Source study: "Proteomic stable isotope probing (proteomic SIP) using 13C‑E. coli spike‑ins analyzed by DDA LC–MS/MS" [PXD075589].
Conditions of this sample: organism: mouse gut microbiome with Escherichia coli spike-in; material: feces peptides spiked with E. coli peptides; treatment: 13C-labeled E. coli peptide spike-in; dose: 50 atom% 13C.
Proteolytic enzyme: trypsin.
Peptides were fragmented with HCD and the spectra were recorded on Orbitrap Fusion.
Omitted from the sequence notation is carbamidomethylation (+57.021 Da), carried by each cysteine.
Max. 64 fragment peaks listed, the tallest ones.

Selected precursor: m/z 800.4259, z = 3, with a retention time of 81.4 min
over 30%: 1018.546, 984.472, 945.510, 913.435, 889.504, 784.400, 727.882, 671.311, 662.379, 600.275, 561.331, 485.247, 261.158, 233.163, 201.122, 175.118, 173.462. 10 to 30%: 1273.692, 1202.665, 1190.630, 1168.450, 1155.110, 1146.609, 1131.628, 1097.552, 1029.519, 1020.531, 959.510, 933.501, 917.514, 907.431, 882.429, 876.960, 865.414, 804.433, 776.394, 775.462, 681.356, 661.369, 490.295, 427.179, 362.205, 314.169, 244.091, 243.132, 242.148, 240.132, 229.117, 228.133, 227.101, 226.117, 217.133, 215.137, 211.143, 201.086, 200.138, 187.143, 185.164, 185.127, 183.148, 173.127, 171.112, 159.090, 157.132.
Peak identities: 175.118 = y_1+ +R, 490.295 = y_4+ +TTL, 561.331 = y_5+ +A, 662.379 = y_6+ +T, 775.462 = y_7+ +L, 889.504 = y_8+ +N, 1018.546 = y_9+ +E, 1131.628 = y_10+ +I, 1202.665 = y_11+ +A, 1273.692 = y_12+ +A, 261.158 = b_2+ +LF, 362.205 = b_3+ +T, 681.356 = b_6+ +YGV, 882.429 = b_8+ +SN, 233.163 = a_2+, 314.169 = internal AIE
Best candidate: LFTYGVSNPFAAIENLTATTLR
Confidence in the match: confident, 99%
Not ruled out: none
Theoretical neutral mass: 2398.2533 Da; Matched intensity: 34%; Observed mass: 2398.256 Da; Residues the ladder does not order: L1-F2, Y4-V6, S7-N8, P9-F10, T19-L21